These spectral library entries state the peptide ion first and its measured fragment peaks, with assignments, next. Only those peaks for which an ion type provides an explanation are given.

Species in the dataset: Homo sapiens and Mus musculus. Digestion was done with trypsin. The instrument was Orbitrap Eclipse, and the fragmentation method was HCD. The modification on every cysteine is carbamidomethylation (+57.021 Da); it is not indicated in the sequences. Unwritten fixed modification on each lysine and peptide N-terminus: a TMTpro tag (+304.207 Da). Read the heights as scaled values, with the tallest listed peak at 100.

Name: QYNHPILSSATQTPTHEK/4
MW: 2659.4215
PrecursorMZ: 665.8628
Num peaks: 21
136.0757 9 imm(Y)
183.1493 55 int. PI-CO
211.1442 29 int. PI
305.2147 24 tag ion
324.2285 10 int. PIL
359.2148 23 y3 2+
424.2230 35 b4 2+
433.2735 45 b1
451.3206 63 y1
458.2651 10 y5 2+
529.2918 19 b6 2+
562.3527 17 y2-H2O
580.3633 47 y2
596.3372 31 b2
682.3847 18 a3
710.3797 100 b3
717.4221 27 y3
818.4694 12 y4
819.4442 20 a4
847.4382 37 b4
915.5220 39 y5
Est. probability: 0.99

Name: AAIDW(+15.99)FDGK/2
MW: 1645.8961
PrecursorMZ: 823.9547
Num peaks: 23
120.0807 10 imm(F)
290.1137 6 int. DW(+15.99)-CO
305.2145 49 tag ion
318.1086 9 int. DW(+15.99)
348.2568 33 a1
376.2517 100 b1
419.2940 15 a2
447.2888 98 b2
451.3200 28 y1
508.3415 87 y2
532.3777 16 a3
560.3727 31 b3
623.3683 24 y3
675.3993 85 b4
770.4360 19 y4
877.4724 23 b5
972.5099 24 y5
996.5457 8 a6
1024.5415 8 b6
1087.5356 18 y6
1139.5673 26 b7
1200.6161 6 y7
1271.6556 8 y8
Est. probability: 0.90